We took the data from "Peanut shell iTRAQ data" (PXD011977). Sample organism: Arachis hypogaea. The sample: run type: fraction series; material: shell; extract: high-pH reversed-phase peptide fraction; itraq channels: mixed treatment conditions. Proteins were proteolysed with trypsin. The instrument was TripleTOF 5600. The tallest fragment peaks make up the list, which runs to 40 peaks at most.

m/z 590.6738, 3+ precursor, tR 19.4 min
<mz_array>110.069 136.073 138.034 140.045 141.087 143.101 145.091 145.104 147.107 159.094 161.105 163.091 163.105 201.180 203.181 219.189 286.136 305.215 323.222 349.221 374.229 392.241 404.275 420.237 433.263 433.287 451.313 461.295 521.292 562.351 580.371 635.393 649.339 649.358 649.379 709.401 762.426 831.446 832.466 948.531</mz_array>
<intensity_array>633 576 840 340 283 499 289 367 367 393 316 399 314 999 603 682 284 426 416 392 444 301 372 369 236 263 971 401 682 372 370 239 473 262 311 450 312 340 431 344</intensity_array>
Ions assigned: 451.31 y1 +K[iTRAQ8plex] | 580.37 y2 +E | 709.40 y3 +E | 392.24 b1 +[iTRAQ8plex]-S | 521.29 b2 +E | 649.34 b3 +Q | 762.43 b4 +L | 948.53 b6 +SV | 562.35 y2-H2O | 831.45 b5-H2O
Candidate: [iTRAQ8plex]-SEQLSVLEEK[iTRAQ8plex] (prob. 99%)
Chemical formula: C63[13C]14H132N18[15N]2O26
Calculated mass: 1769.0032 Da
Error: -2.0 ppm
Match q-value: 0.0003
From protein: Luc7-like protein (Ahy_B03g067536, A0A445A7D7)
Species: Arachis hypogaea
Order not fixed by the main ion series: S5-V6